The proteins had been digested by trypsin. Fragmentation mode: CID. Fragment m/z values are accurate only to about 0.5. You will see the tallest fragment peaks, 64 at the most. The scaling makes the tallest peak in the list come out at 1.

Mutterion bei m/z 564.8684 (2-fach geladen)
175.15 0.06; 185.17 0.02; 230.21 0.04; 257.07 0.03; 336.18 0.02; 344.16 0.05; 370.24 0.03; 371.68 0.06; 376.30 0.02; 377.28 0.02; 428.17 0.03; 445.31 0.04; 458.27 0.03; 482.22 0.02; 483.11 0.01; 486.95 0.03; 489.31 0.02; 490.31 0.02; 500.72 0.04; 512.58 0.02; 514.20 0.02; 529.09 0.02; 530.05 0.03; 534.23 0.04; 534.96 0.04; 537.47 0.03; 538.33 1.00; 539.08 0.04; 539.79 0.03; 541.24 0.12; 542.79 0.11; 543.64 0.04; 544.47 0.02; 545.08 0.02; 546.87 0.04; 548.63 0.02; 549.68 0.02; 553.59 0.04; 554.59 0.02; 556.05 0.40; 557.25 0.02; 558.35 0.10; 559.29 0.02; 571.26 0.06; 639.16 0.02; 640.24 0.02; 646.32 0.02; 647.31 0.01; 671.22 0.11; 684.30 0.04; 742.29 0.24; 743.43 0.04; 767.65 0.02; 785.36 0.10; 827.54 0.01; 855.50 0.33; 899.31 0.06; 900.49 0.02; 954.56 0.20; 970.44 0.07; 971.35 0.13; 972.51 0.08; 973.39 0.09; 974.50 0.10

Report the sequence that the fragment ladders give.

Neutral precursor mass: 1127.722 Da, from m/z 564.8684 at charge 2+.

Start at 19.018 (water plus a proton) and follow the y series from the C-terminus:
y1 175.15: +156.13 = R
y? 458.27: +283.12 = a gap that could be P + W
y? 571.26: +112.99 = L/I
y? 684.30: +113.04 = L/I
y? 785.36: +101.06 = T
From: last y ion; to: whole peptide (MH+); difference: 343.37 = N with the terminal +229.16

b fragments, read from the N-terminus, starting with one proton (1.007):
b1 344.16: +343.15 = N with the terminal +229.16
b2 445.31: +101.15 = T
b3 558.35: +113.04 = L/I
b4 671.22: +112.87 = L/I
b5 742.29: +71.07 = A
b6 855.50: +113.21 = L/I
b7 954.56: +99.06 = V
Last b -> MH+ - H2O (whole peptide): 156.16 = R

Matched to [TMT6plex]-NTILALVR, 1127.723 Da calc. The ladders do not distinguish L from I.

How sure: 0.99
Ions assigned: 175.15: y1 | 257.07: y2-NH3 | 344.16: b1 | 370.24: y3-NH3 | 428.17: b2-NH3 | 445.31: b2 | 458.27: y4 | 541.24: b3-NH3 | 556.05: precursor-H2O 2+ | 558.35: b3 | 559.29: b3 iso1 | 571.26: y5 | 671.22: b4 | 684.30: y6 | 742.29: b5 | 743.43: b5 iso1 | 785.36: y7 | 855.50: b6 | 954.56: b7